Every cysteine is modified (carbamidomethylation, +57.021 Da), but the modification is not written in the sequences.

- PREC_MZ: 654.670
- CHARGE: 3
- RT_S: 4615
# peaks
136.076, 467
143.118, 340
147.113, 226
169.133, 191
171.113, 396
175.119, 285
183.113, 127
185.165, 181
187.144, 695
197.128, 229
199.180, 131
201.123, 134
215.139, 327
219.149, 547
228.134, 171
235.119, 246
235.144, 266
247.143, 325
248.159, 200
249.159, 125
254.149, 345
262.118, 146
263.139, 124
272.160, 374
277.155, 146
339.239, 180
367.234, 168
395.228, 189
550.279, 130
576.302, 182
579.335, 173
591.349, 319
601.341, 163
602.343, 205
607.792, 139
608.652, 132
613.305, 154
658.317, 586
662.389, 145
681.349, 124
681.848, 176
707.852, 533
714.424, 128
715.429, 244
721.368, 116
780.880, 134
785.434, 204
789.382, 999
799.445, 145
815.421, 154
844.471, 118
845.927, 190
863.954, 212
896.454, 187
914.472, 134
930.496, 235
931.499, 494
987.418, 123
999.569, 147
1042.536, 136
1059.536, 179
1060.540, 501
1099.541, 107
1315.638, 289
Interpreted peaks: 147.113 (y1); 248.159 (y2); 395.228 (y3); 591.349 (y5); 662.389 (y6); 799.445 (y7); 914.472 (y8); 1099.541 (y10); 550.279 (y10++); 607.792 (y11++); 1315.638 (y12); 658.317 (y12++); 707.852 (y13++); 789.382 (y14++); 845.927 (y15++); 896.454 (y16++); 171.113 (b2); 272.160 (b3); 254.149 (b3-H2O); 367.234 (b4-H2O); 143.118 (a2); 169.133 (internal PV-CO); 183.113 (internal VT-H2O); 187.144 (internal TI-CO); 197.128 (internal PV); 201.123 (internal VT); 215.139 (internal TI); 219.149 (internal VF-CO); 235.144 (internal YV-CO); 247.143 (internal VF); 249.159 (internal IY-CO); 263.139 (internal YV); 277.155 (internal IY); 136.076 (immonium Y)
Putative IDs:
- VATIYVTDANDHAPVFTK | 99%
PTMs: none; Explained intensity: 63%; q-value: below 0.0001; Measured neutral mass: 1960.988 Da; Stretches of unproven order: V1-A2, A9-N10, P14-V15

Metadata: Source organism: Nematostella vectensis. The protease here was trypsin. Tandem mass spectra were obtained on Q Exactive by means of HCD fragmentation.